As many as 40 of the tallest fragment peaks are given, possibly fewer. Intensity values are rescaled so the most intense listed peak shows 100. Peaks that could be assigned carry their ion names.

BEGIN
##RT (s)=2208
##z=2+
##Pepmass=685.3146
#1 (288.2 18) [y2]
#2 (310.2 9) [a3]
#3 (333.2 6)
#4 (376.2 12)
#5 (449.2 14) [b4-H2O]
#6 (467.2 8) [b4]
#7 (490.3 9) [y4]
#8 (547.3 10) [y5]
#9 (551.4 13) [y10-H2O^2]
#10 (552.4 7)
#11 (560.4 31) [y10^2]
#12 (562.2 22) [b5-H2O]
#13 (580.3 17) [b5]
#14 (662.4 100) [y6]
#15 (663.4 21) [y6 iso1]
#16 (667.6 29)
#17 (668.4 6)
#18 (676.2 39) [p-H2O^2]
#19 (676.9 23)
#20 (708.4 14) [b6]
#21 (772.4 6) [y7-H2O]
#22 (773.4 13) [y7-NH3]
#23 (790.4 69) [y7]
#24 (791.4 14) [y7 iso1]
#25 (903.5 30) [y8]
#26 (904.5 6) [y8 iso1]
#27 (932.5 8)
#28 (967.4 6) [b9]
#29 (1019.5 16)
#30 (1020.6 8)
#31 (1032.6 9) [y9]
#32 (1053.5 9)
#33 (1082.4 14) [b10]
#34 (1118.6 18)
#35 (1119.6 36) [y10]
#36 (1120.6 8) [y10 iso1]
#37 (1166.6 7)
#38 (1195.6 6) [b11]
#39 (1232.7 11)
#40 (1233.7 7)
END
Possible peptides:
* SYSELQN[+0.9840]GSDIR [0.99]
Calculated mass: 1368.6157 Da
Mass error: -0.8 ppm
Explained intensity: 77%
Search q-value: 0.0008
Organism: Butyrivibrio fibrisolvens

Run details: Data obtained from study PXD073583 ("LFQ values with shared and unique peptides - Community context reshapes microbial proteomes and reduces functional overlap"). Sample details: medium: YCFA medium. Enzymatic digestion was performed using trypsin. Fragmentation: CID. Fragment m/z values are accurate only to about 0.5.